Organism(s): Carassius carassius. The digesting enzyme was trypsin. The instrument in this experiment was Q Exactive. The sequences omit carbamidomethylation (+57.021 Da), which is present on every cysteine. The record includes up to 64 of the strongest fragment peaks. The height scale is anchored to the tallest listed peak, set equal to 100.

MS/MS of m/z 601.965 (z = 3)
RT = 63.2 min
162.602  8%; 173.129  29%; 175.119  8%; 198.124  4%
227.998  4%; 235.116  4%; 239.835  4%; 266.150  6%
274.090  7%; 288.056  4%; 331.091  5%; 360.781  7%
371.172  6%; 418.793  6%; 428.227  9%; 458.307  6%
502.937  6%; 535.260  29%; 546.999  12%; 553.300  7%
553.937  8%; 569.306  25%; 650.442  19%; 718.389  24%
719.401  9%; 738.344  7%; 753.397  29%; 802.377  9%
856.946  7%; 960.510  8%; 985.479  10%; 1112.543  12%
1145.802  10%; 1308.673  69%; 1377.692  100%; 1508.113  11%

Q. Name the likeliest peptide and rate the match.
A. SIKS[Phospho]PVQEHMEALVR - 0.99

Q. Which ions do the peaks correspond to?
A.
ion	m/z
y1	175.119
y4	458.307
y6	718.389
y7²⁺	428.227
y9	1112.543
y11	1308.673
y12²⁺	738.344
y13²⁺	802.377
y13³⁺	535.260
y12-H3PO4	1377.692
y13-H3PO4²⁺	753.397
a2	173.129
precursor-H3PO4³⁺	569.306